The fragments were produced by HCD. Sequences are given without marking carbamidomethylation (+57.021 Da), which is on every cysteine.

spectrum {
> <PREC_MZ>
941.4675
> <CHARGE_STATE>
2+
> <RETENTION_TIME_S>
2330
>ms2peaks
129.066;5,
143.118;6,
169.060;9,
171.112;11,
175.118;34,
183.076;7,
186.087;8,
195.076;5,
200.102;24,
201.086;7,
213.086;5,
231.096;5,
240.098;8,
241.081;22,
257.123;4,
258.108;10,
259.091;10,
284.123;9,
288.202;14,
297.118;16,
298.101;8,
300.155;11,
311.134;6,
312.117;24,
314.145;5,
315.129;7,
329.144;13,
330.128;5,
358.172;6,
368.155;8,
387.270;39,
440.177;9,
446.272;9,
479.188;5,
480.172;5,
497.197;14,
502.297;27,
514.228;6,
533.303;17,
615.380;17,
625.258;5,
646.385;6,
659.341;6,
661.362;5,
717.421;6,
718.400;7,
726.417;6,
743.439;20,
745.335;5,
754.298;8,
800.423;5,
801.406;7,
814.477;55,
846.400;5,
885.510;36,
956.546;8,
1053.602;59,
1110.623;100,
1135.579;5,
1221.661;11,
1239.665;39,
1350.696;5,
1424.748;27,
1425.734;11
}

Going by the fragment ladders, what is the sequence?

Precursor at m/z 941.4675 and 2+, hence neutral mass 1880.920 Da.

y ladder from the C-terminus, baseline water + proton = 19.018:
y1 175.118: +156.100 = R
y2 288.202: +113.084 = L/I
y3 387.270: +99.068 = V
y4 502.297: +115.027 = D
y5 615.380: +113.083 = L/I
y6 743.439: +128.059 = Q
y7 814.477: +71.038 = A
y8 885.510: +71.033 = A
y9 956.546: +71.036 = A
y10 1053.602: +97.056 = P
y11 1110.623: +57.021 = G
y12 1239.665: +129.042 = E
y14 1424.748: +185.083 = perhaps A + N, or G + Q (order unknown)
The whole peptide (MH+) lies 457.18 above the last y ion, matching an open gap

Here is the b series, read from the N-terminus and starting from a proton (1.007):
b2 259.091: +258.084 = a gap consistent with E + E
b3 330.128: +71.037 = A

From b 330.128, y 1424.748 and the neutral mass: 128.06 = Q

Sequence with mass gaps: [gap 258.084]AQ[gap 185.083]EGPAAAQLDVLR. L = Leu or Ile.

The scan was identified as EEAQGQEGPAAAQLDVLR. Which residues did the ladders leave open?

EE accounts for the 258.084 gap (calc. 258.085).
GQ accounts for the 185.083 gap (calc. 185.080).
Peptide mass: 1880.923 Da (calculated).

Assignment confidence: high, 99%
Interpreted peaks: [(1110.623, "y11"), (1053.602, "y10"), (814.477, "y7"), (387.270, "y3"), (1239.665, "y12"), (885.510, "y8"), (175.118, "y1"), (502.297, "y4"), (1424.748, "y14"), (312.117, "b3-H2O"), (200.102, "int. AQ"), (241.081, "b2-H2O"), (743.439, "y6"), (615.380, "y5"), (297.118, "int. GQE-H2O"), (497.197, "b5-H2O"), (288.202, "y2"), (329.144, "int. EAQ"), (1221.661, "y12-H2O"), (259.091, "b2"), (258.108, "int. QE"), (440.177, "b4-H2O"), (284.123, "int. EGP"), (186.087, "int. QG"), (956.546, "y9"), (754.298, "b7-H2O"), (240.098, "int. QE-H2O"), (183.076, "int. EA-H2O"), (315.129, "int. GQE"), (201.086, "int. EA"), (311.134, "int. EAQ-H2O"), (726.417, "y6-NH3"), (625.258, "b6-H2O"), (1350.696, "y13-NH3"), (231.096, "a2"), (330.128, "b3"), (314.145, "int. QGQ"), (257.123, "int. AQG")]